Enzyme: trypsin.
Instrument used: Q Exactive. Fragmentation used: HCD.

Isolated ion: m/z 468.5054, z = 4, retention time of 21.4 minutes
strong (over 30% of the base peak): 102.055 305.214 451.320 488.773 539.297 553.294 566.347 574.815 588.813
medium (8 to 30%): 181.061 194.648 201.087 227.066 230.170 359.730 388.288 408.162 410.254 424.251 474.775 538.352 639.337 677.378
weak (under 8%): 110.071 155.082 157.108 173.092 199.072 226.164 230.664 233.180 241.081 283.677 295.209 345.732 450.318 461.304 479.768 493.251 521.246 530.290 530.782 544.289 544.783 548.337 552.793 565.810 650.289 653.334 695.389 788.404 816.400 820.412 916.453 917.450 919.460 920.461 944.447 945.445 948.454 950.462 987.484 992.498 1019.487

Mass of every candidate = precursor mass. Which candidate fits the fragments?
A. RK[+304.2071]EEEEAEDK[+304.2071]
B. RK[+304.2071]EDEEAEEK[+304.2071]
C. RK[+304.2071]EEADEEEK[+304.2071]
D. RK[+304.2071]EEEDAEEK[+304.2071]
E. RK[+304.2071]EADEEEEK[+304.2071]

(A)

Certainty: 99%
Fragment annotation: 102.055 immonium E | 173.092 int. EA-CO | 201.087 int. EA | 226.164 y1++ | 283.677 y2++ | 295.209 b2++ | 305.214 intact tag | 359.730 b3++ | 424.251 b4++ | 451.320 y1+ | 479.768 b5-H2O++ | 488.773 b5++ | 544.289 b6-H2O++ | 544.783 b6-NH3++ | 548.337 y2-H2O+ | 553.294 b6++ | 566.347 y2+ | 588.813 b7++ | 653.334 b8++ | 677.378 y3-H2O+ | 695.389 y3+